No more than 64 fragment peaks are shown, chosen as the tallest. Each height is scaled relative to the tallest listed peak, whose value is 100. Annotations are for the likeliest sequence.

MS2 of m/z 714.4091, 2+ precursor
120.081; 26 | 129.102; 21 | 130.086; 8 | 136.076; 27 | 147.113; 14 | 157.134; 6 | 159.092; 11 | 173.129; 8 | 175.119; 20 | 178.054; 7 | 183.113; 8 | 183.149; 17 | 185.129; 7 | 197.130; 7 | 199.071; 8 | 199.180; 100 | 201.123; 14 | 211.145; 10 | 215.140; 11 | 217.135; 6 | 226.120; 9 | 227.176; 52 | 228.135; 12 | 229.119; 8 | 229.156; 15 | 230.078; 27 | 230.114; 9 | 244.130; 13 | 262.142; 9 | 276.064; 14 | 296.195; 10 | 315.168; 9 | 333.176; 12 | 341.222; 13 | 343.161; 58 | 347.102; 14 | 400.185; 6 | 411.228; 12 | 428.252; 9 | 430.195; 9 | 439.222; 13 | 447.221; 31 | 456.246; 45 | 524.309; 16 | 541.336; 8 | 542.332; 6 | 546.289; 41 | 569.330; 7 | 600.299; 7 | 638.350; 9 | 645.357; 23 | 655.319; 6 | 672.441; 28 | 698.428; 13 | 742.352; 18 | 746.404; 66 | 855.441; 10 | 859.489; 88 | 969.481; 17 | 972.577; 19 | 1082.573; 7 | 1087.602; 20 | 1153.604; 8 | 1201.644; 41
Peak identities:
y1: 147.113
y2: 262.142
y3: 333.176
y4: 447.221
y5: 546.289
y6: 645.357
y7: 746.404
y8: 859.489
y9: 972.577
y10: 1087.602
y11: 1201.644
b2: 227.176
b3: 341.222
b4: 456.246
b5: 569.330
y1-18: 129.102
y1-17: 130.086
y2-18: 244.130
y3-18: 315.168
y4-17: 430.195
b4-17: 439.222
a2: 199.180
a4: 428.252
a5: 541.336
internal-TV-28: 173.129
internal-TV-18: 183.113
internal-IT-18: 197.130
internal-TV: 201.123
internal-IT: 215.140
internal-LN: 228.135
internal-DI: 229.119
internal-ND: 230.078
internal-LND: 343.161
internal-VNAD: 400.185
Peptide: LLNDIITVVNADK, 99%
Mods: none
Molecular formula: C63H110N16O21
Theoretical neutral mass: 1426.8031 Da
Precursor error: +0.4 ppm
Matched intensity: 69%
Bonds covered: 11 of 12
Protein match: MICOS complex subunit MIC60 (SEUCBS140593_010122, A0ABP0D1U1)
Position in protein: 307-319
Observed mass: 1426.804 Da
Stretches of unproven order: none

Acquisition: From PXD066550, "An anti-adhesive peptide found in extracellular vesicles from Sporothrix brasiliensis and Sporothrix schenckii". organism=Sporothrix sp. Proteins were subjected to digestion with trypsin. MS/MS on Orbitrap Exploris 480, fragmentation by HCD.